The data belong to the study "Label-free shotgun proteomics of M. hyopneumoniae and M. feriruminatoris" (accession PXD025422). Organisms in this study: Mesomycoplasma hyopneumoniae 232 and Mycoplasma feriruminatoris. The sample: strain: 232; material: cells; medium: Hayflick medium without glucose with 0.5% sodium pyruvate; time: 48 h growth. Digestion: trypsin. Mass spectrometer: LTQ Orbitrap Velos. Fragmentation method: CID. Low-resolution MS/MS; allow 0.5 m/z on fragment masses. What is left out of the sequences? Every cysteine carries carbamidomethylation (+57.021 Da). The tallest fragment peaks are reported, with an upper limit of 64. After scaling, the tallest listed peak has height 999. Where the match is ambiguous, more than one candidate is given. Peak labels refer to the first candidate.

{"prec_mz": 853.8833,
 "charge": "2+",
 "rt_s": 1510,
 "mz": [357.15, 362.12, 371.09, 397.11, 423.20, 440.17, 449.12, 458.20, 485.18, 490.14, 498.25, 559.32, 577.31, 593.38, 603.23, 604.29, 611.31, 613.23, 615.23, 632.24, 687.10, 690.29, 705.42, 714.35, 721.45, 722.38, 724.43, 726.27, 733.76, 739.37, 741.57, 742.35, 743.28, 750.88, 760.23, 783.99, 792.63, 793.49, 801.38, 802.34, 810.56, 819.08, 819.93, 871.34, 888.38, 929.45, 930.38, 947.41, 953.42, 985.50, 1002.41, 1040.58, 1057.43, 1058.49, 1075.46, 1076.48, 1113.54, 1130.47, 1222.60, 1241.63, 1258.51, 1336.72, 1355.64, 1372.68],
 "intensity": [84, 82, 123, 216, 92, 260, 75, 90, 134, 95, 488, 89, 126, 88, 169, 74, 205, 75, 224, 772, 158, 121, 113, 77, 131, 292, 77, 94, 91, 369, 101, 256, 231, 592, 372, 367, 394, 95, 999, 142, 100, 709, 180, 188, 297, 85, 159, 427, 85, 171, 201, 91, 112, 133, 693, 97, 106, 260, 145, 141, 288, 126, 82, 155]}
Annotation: 632.24 = b5; 1075.46 = y9; 947.41 = y8; 760.23 = b6; 888.38 = b7; 1258.51 = b10; 1130.47 = b9; 742.35 = b6-H2O; 615.23 = b5-NH3; 1002.41 = b8; 871.34 = b7-NH3; 930.38 = y8-NH3; 1372.68 = b11; 1222.60 = y10; 485.18 = b4; 577.31 = y5; 371.09 = b3; 705.42 = y6; 1057.43 = y9-H2O; 1076.48 = y9 13C; 1355.64 = b11-NH3; 449.12 = y4
Proposed peptide: NQQNFQQNQQNQTS, 90%
Mods: none
Chemical formula: C67H103N25O28
Calculated monoisotopic mass: 1705.7404 Da
Explained intensity: 39%
Bonds covered: 9 of 13
Protein match: Small ribosomal subunit protein bS6 (rpsF, Q600Z6)
Location: 137-150
Species: Mesomycoplasma hyopneumoniae
Observed mass: 1705.752 Da
Peptide ends: one end was not made by the enzyme
Stretches of unproven order: N1-Q3, Q12-S14